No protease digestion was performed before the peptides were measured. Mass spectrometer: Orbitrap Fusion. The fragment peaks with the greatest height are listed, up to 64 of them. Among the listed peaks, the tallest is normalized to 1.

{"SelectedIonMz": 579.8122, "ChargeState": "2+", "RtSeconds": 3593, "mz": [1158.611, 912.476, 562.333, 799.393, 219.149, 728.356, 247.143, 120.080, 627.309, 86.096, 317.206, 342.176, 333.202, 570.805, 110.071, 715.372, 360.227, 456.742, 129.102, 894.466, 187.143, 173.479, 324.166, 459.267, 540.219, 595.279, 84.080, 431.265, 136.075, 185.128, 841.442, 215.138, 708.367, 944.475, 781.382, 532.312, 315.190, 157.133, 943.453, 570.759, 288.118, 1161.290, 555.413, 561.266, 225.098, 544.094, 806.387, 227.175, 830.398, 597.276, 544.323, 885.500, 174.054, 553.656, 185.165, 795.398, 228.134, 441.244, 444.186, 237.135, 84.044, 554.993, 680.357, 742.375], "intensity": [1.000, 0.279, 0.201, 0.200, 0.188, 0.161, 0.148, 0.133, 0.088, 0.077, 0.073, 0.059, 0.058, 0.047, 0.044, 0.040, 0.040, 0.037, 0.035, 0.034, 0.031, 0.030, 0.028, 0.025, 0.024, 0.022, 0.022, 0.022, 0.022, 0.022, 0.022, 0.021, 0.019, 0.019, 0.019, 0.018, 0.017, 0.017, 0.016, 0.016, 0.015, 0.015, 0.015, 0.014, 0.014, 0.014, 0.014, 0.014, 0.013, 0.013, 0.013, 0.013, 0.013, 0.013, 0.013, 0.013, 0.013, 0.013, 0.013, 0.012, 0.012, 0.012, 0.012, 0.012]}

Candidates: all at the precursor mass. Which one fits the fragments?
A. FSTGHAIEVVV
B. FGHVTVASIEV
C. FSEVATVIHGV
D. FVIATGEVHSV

Choice D (FVIATGEVHSV). Count the b and y ions that match: 0 for A, 2 for B, 0 for C and 11 for D.

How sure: firm, 99%
Labelled peaks:
ion	m/z
y3	342.176
y4	441.244
y6	627.309
y7	728.356
y8	799.393
y9	912.476
y9²⁺	456.742
b2	247.143
b3	360.227
b4	431.265
b5	532.312
y3-H2O	324.166
y8-H2O	781.382
y9-H2O	894.466
a2	219.149
parent-H2O²⁺	570.805
parent	1158.611
IA-CO internal	157.133
IA internal	185.128
HS internal	225.098
VH internal	237.135
TGE internal	288.118
imm E-H2O	84.044
imm L/I	86.096
imm H	110.071
imm F	120.080